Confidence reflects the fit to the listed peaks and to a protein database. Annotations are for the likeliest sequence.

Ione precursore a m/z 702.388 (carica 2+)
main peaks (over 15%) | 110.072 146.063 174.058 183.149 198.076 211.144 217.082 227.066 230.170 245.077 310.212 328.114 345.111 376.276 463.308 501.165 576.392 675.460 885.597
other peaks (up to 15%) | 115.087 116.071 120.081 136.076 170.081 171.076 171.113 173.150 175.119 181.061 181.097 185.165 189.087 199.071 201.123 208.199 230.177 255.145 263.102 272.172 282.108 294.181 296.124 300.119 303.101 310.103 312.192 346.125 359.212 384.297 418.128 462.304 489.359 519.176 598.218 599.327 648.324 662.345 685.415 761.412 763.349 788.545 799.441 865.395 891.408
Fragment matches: y1 +K[TMT6plex] = 376.28, y2 +S = 463.31, y3 +I = 576.39, y4 +V = 675.46, y5 +L = 788.55, y6 +P = 885.60, b1 +[Acetyl]-M = 174.06, b2 +E = 303.10, b3 +D = 418.13, b4 +T = 519.18, b4-18 = 501.17, b5-18 = 598.22, a1 = 146.06, internal PL-28 = 183.15, internal DT-28 = 189.09, internal DT-18 = 199.07, internal IS = 201.12, internal PL = 211.14, internal DT = 217.08, internal ED-18 = 227.07, internal ED = 245.08, internal TPL-18 = 294.18, internal PLV = 310.21, internal TPL = 312.19, internal EDT-18 = 328.11, internal EDT = 346.13, whole tag = 230.17
Matches:
1. [Acetyl]-MEDTPLVISK[TMT6plex] [99%]
Mods: acetylation on the N-terminus and a TMT 6/10/11-plex tag on K10 | Formula: C59[13C]4H107N12[15N]O20S | Theoretical neutral mass: 1402.7581 Da | Matched intensity: 75% | Organism: Homo sapiens | Order not shown by the fragments: none

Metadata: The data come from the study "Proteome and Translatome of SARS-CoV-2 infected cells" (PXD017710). Sample: Homo sapiens. Sample conditions: run type: fraction series; material: cells; fraction: 3. Digestion was done with trypsin. Fragment spectra were generated by HCD and measured on Q Exactive HF.